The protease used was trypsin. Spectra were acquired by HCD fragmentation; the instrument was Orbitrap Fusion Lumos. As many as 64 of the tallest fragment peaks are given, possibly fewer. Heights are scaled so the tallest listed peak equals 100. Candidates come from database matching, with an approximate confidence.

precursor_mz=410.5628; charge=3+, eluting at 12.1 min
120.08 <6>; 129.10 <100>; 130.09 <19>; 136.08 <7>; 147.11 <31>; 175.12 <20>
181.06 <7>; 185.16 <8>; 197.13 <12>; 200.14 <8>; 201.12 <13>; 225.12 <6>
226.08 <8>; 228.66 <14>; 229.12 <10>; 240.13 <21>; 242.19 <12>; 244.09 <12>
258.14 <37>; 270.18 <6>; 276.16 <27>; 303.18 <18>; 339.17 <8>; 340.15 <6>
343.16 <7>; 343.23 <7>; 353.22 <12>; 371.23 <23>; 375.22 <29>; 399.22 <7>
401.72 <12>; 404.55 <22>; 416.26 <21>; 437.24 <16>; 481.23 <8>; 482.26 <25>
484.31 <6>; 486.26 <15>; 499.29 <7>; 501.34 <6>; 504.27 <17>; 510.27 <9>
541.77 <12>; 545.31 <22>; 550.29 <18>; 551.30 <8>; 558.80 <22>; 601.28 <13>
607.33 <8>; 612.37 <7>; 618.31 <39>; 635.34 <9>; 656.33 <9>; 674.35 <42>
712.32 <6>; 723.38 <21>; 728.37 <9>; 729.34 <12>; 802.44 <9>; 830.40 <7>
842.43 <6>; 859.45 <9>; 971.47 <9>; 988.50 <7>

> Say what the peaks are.
  147.11 y1 +K
  276.16 y2 +E
  375.22 y3 +V
  504.27 y4 +E
  618.31 y5 +N
  859.45 y7 +LQ
  988.50 y8 +E
  558.80 y9++ +K
  242.19 b2 +LK
  371.23 b3 +E
  484.31 b4 +L
  612.37 b5 +Q
  129.10 y1-H2O
  130.09 y1-NH3
  258.14 y2-H2O
  486.26 y4-H2O
  601.28 y5-NH3
  729.34 y6-NH3
  842.43 y7-NH3
  971.47 y8-NH3
  550.29 y9-NH3++
  353.22 b3-H2O
  343.23 a3
  201.12 internal-EV-CO
  226.08 internal-NE-H2O
  229.12 internal-EV
  244.09 internal-NE
  343.16 internal-NEV
  499.29 internal-KELQ

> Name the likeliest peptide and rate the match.
LKELQNEVEK
Probability: 99%
Not ruled out: none in contention

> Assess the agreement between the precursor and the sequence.
The computed m/z is 410.5627; the error is therefore +0.2 ppm.

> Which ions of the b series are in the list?
b2, b3, b4 and b5.

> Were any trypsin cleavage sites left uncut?
1 missed, following K2.